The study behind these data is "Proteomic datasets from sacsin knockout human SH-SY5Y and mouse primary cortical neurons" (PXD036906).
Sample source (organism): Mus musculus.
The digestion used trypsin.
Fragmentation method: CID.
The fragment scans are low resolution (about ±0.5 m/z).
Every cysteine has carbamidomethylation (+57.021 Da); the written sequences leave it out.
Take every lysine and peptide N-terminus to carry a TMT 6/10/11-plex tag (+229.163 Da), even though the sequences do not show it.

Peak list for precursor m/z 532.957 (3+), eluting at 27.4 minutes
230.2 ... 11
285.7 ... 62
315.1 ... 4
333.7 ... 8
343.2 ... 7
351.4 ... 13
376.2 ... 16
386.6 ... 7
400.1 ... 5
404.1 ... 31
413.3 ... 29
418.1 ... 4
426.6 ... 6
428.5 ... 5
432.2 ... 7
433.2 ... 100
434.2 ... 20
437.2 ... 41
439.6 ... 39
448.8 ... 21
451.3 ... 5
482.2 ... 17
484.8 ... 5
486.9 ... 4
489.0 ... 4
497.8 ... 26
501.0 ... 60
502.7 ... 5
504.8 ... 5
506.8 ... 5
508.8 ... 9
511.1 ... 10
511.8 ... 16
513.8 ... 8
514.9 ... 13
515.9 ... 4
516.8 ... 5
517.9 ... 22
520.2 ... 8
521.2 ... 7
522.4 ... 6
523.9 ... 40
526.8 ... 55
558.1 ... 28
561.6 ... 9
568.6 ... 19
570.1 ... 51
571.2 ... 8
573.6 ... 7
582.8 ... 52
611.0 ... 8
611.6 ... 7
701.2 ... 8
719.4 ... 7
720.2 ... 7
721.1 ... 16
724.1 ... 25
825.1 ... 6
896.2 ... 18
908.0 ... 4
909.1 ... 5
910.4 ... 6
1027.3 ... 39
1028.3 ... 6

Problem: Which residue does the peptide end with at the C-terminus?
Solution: It is lysine (K).

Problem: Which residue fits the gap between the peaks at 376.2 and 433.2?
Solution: The gap is 57.0, which matches glycine (G), residue mass 57.0.

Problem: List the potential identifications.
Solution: HDLETAMHGK
Reliability: very strong, 99%

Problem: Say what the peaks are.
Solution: y1 376.2 | y5^2+ 386.6 | b5-H2O^2+ 404.1 | b5^2+ 413.3 | y2 433.2 | y2 isotope 434.2 | y6^2+ 437.2 | b6-H2O^2+ 439.6 | b6^2+ 448.8 | b2 482.2 | p-H2O^3+ 526.8 | y8^2+ 558.1 | y3 570.1 | y3 isotope 571.2 | b8^2+ 582.8 | b9^2+ 611.0 | y4 701.2 | b4 724.1 | b5 825.1 | b6 896.2 | b7 1027.3 | b7 isotope 1028.3

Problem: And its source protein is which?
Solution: CAP-Gly domain-containing linker protein 2 (Clip2, Q9Z0H8), residues 672 to 681; number of other genes with the same peptide: 1.

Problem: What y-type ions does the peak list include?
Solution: y1, y2, y3, y4, y5, y6 and y8.

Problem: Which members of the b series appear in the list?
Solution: b2, b4, b5, b6, b7, b8 and b9.

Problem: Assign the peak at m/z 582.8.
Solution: That's b8^2+ at m/z 582.8, in other words the first 8 residues (HDLETAMH), charge 2+.